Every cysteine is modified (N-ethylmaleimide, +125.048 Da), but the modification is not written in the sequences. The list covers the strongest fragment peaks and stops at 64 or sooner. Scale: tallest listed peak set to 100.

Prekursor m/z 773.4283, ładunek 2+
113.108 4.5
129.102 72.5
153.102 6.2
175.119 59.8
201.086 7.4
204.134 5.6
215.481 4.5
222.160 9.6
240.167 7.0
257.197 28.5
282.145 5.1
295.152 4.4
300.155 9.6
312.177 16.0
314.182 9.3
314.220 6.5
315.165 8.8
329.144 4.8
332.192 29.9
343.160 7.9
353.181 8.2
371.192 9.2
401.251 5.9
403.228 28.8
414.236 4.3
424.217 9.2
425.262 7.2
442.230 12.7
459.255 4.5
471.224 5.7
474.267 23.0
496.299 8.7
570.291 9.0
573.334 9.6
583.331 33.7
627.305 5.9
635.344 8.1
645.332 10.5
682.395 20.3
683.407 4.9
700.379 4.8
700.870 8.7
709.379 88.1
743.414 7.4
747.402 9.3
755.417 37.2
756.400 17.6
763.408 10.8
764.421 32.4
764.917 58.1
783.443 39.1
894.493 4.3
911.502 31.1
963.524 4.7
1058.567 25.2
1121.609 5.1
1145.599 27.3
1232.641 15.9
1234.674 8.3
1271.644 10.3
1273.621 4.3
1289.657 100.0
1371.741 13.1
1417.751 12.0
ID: KKGSSFQTVSALHR
Match probability: 99%
Formula: C67H112N22O20 | Matched intensity: 64% | Backbone bonds with an ion: 13 of 13 | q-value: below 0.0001 | Stretches of unproven order: none
Matched peaks:
y(1)	175.119
y(2)	312.177
y(3)	425.262
y(4)	496.299
y(5)	583.331
y(6)	682.395
y(7)	783.443
y(8)	911.502
y(9)	1058.567
y(10)	1145.599
y(11)	1232.641
y(12)	1289.657
y(12)²⁺	645.332
y(13)	1417.751
y(13)²⁺	709.379
b(2)	257.197
b(3)	314.220
b(4)	401.251
b(6)	635.344
b(7)	763.408
b(9)	963.524
b(12)	1234.674
b(13)	1371.741
y(2)-NH3	295.152
y(12)-H2O	1271.644
y(13)-H2O²⁺	700.379
y(13)-NH3²⁺	700.870
b(2)-NH3	240.167
b(8)-NH3²⁺	424.217
prec-H2O²⁺	764.421
prec-NH3²⁺	764.917

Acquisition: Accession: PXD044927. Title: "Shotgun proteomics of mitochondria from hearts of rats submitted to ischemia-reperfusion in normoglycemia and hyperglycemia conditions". Sample origin: Rattus norvegicus. Experimental condition: material: cardiac mitochondria; treatment: ex vivo ischemia-reperfusion; medium: hyperglycemic Krebs-Henseleit buffer. The proteins had been digested by trypsin. The peptides were measured on Q Exactive HF.